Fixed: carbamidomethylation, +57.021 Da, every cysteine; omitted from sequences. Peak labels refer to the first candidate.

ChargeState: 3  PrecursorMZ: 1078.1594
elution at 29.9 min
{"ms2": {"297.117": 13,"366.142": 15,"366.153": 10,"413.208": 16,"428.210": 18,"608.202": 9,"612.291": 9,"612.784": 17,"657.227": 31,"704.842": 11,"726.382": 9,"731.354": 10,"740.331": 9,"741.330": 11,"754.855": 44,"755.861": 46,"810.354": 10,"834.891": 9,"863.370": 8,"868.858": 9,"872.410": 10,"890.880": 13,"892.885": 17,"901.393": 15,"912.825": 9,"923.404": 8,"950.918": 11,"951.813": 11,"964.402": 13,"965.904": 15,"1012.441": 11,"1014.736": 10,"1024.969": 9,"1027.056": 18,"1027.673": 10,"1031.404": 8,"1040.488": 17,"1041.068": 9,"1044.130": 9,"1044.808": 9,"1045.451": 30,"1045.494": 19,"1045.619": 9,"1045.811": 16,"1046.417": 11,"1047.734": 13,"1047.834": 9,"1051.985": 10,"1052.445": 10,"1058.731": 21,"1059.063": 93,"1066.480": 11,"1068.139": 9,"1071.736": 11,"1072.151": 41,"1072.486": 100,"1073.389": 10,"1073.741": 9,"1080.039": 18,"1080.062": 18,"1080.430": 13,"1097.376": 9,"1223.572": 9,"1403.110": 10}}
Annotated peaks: y3 413.208, y13++ 754.855, y15++ 923.404, y24++ 1403.110, b4 428.210, b3-H2O 297.117, b17-H2O++ 950.918, b20-H3PO4++ 1051.985, p-H3PO4+++ 1045.494, p-H2O+++ 1072.151, p-NH3+++ 1072.486
Candidate: ENALSSGTLQEEQRT[+79.9663]PPPGQDTQQFHEK
P(correct): 0.35
Next best: ENALSS[+79.9663]GTLQEEQRTPPPGQDTQQFHEK (confidence 0.10); ENALS[+79.9663]SGTLQEEQRTPPPGQDTQQFHEK (confidence 0.05); ENALSSGTLQEEQRTPPPGQDT[+79.9663]QQFHEK (confidence 0.05)
These differ only in where the modification sits.

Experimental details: organism=Homo sapiens. Protein digestion was performed with trypsin. MS used: autoflex.